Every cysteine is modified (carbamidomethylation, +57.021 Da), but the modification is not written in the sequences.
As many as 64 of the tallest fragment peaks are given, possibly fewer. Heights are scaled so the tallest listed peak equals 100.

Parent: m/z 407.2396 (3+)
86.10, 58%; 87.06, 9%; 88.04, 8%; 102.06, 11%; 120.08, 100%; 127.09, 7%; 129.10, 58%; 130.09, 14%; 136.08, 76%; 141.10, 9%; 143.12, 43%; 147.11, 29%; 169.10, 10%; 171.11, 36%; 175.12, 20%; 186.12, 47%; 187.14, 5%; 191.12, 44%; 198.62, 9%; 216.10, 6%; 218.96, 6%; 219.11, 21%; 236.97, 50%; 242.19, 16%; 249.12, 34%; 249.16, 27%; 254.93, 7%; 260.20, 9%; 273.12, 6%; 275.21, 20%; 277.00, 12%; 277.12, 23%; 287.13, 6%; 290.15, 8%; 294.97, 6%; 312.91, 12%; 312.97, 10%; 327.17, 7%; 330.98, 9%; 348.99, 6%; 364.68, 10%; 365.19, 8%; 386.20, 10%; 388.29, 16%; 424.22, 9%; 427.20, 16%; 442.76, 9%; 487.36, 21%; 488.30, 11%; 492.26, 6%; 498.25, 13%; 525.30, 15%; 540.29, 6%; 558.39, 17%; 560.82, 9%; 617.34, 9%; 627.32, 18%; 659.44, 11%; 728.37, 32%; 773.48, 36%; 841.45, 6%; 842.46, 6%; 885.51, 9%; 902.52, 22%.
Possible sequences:
1. VAFENTAVLKK 99%
Modifications: none
Formula: C56H94N14O16
From protein: serine-type D-Ala-D-Ala carboxypeptidase (BATR1942_20790, A0ABN3ZKG2)
Protein's organism: Bacillus atrophaeus
Peak assignments: 86.10 [imm. L/I], 87.06 [imm. N], 102.06 [imm. E], 120.08 [imm. F], 129.10 [y1-H2O], 130.09 [y1-NH3], 143.12 [a2], 147.11 [y1], 171.11 [b2], 275.21 [y2], 287.13 [int NTA], 388.29 [y3], 442.76 [y8-H2O++], 487.36 [y4], 525.30 [y9++], 558.39 [y5], 560.82 [y10++], 659.44 [y6], 773.48 [y7], 902.52 [y8]
Likely interfering peptide: NVYLTSLHDR, 3+, precursor 406.55. Ions: 175.12 [y1], 290.15 [y2], 427.20 [y3], 540.29 [y4], 627.32 [y5], 728.37 [y6], 841.45 [y7]

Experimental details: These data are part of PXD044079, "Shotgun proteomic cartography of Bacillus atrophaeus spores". Organism(s): Bacillus atrophaeus ATCC 9372. Sample details: strain: ATCC 9372; material: spores; extract: SDS-PAGE single band, trypsin digest. Proteolysis was carried out with trypsin. Which instrument? Q Exactive HF.